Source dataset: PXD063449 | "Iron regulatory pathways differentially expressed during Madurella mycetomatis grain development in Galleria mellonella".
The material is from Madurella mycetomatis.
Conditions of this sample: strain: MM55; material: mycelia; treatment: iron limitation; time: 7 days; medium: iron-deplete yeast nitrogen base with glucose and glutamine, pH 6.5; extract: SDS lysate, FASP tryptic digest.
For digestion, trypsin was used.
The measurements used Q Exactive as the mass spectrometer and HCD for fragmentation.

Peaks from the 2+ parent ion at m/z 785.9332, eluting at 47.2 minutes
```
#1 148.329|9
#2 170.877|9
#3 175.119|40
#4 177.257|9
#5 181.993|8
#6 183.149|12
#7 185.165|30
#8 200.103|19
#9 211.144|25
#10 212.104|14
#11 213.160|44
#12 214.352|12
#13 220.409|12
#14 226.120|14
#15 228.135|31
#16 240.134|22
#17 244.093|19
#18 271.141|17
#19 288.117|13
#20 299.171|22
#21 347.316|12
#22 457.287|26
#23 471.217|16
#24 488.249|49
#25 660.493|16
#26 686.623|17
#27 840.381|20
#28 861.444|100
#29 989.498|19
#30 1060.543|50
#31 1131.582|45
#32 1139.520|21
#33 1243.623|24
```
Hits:
#1 LVVQAAQPYLPTDR (prob. 99%)
PTMs: none
Error: +0.2 ppm
Share of listed intensity explained: 67%
Protein match: 3-oxoacyl-[acyl-carrier-protein] reductase FabG (MMYC01_201127, A0A175WEJ3)
Location: 134-147
Taxon: Madurella mycetomatis
Cleavage: one end was not made by the enzyme
Fragment ions: 175.119: y1, 488.249: y4, 861.444: y7, 989.498: y8, 1060.543: y9, 1131.582: y10, 213.160: b2, 471.217: y4-NH3, 185.165: a2, 183.149: LP-CO internal, 200.103: QA internal, 211.144: LP internal, 226.120: QP internal, 228.135: VQ internal, 271.141: QAA internal, 299.171: VQA internal